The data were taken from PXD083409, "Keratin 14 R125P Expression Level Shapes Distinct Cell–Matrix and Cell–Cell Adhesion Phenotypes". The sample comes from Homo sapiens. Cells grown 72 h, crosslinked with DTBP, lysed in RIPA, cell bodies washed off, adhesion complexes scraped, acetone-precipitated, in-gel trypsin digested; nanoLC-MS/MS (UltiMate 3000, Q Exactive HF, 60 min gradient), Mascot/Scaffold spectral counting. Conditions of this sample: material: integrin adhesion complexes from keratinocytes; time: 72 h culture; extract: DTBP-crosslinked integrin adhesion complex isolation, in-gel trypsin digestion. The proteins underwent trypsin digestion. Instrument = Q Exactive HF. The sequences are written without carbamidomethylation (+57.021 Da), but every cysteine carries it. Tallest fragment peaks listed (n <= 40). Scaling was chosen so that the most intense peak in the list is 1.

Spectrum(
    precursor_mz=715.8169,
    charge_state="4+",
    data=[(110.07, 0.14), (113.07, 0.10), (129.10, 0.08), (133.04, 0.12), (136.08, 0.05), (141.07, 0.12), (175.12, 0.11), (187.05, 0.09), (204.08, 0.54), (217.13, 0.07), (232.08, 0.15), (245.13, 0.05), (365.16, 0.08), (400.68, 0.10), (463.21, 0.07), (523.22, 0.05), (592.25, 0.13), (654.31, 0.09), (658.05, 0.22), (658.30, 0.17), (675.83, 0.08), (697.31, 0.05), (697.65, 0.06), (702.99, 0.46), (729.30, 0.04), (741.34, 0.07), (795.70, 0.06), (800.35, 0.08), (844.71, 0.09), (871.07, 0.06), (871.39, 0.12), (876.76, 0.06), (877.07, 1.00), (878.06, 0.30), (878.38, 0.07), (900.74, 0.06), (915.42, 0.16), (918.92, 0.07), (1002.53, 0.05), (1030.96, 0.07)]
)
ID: CAPFYNN(+0.98)RPWRPAEGQDAHECQR, 0.45; alternatively CAPFYN(+0.98)NRPWRPAEGQDAHECQR, 0.45
These differ only in where the modification sits.
Organism: Homo sapiens; Precursor neutral mass: 2859.238 Da
Peak annotations, taking the likeliest candidate: 110.07 = imm. H, 133.04 = a1+, 136.08 = imm. Y, 175.12 = y1+, 204.08 = a2+, 217.13 = int PF-CO, 232.08 = b2+, 245.13 = int PF, 365.16 = y5++, 400.68 = y6++, 463.21 = y3+, 592.25 = y4+, 658.05 = y21++++, 658.30 = y21++++ isotope, 741.34 = y18+++, 795.70 = y19+++, 800.35 = y6+, 844.71 = y20+++, 877.07 = y21+++, 900.74 = y22+++, 918.92 = y15++, 1030.96 = b17++